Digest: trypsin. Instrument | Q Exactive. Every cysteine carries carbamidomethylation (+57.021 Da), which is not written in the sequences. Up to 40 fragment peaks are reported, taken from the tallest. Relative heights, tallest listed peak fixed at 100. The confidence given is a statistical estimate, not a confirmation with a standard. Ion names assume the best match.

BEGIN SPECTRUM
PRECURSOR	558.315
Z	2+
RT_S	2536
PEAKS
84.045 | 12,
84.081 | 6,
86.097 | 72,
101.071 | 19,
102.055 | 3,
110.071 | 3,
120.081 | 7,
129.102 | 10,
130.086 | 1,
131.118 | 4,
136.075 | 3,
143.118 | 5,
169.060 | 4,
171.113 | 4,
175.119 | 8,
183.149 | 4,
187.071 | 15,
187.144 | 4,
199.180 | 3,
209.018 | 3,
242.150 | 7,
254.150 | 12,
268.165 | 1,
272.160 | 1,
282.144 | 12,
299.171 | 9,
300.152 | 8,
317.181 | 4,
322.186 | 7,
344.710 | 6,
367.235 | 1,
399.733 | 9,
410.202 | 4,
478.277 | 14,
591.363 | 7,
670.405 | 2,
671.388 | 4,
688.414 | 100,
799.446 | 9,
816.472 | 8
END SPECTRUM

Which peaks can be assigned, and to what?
{"175.119": "y1", "322.186": "y2", "478.277": "y4", "591.363": "y5", "688.414": "y6", "344.710": "y6 2+", "816.472": "y7", "187.071": "b2", "300.152": "b3", "671.388": "y6-NH3", "799.446": "y7-NH3", "169.060": "b2-H2O", "282.144": "b3-H2O", "410.202": "b4-H2O", "102.055": "a1", "272.160": "a3", "143.118": "int(GL-CO)", "171.113": "int(GL)", "242.150": "int(LQ)", "268.165": "int(PLG)", "299.171": "int(GLQ)", "367.235": "int(PLGV)", "84.045": "immonium E-H2O", "86.097": "immonium L/I", "101.071": "immonium Q", "120.081": "immonium F"}

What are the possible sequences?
{"EGLQPLGVFR": "99%"}

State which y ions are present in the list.
y1, y2, y4, y5, y6 and y7.